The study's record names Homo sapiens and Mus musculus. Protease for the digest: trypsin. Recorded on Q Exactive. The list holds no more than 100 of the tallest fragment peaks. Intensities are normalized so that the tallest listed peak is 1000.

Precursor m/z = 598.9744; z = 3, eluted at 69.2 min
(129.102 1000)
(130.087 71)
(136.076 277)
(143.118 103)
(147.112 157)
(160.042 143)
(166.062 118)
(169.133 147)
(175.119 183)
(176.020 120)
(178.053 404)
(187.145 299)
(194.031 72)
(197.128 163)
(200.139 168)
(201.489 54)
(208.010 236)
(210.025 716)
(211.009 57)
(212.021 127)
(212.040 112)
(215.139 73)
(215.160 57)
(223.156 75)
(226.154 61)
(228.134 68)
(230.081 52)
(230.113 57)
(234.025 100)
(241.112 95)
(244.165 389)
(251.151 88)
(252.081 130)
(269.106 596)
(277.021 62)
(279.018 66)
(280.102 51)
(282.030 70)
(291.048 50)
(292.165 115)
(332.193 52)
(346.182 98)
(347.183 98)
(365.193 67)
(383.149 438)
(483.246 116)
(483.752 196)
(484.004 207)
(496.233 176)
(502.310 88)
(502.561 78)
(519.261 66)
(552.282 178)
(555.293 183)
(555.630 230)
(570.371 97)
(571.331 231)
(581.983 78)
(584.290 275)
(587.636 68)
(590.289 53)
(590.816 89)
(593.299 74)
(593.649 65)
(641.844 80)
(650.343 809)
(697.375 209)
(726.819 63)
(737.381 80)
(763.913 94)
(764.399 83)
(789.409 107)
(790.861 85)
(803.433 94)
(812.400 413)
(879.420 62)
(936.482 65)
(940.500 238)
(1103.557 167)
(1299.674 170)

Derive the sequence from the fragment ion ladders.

The neutral mass of the precursor (m/z 598.9744, 3+) is 1793.901 Da.

y-ion series, C-terminus onward, starting at 19.018 (water plus a proton):
y1 175.119: +156.101 = R
y3 346.182: +171.063 = a gap consistent with G + N
y4 483.246: +137.064 = H
y5 584.290: +101.044 = T
y6 697.375: +113.085 = L/I
y7 812.400: +115.025 = D
y8 940.500: +128.100 = K
y9 1103.557: +163.057 = Y
y11 1299.674: +196.117 = a gap consistent with P + V
Mass difference, last y ion to MH+: 495.23 = a gap that this step does not resolve

b series (read from the N-terminus; start 1.007, a proton):
b2 269.106: +268.099 = a gap consistent with H + M
b3 383.149: +114.043 = N
b4 496.233: +113.084 = L/I

What the steps support is {268.099}NL{196.117}YKDLTH{171.063}R; they leave the rest open. Read L as L or I.

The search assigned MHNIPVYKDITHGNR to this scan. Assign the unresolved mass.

268.099 Da is MH, whose residues add up to 268.099.
196.117 Da is PV, whose residues add up to 196.121.
171.063 Da is GN, whose residues add up to 171.064.
Peptide mass: 1793.900 Da (calculated).

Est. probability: 99%
Annotated peaks: 175.119 y1; 346.182 y3; 483.246 y4; 584.290 y5; 697.375 y6; 812.400 y7; 940.500 y8; 1103.557 y9; 552.282 y9 2+; 1299.674 y11; 650.343 y11 2+; 763.913 y13 2+; 555.293 y14 3+; 269.106 b2; 383.149 b3; 496.233 b4; 241.112 a2; 593.299 precursor-NH3 3+; 365.193 int(HNI); 136.076 immonium Y; 555.630 y14 3+ M+1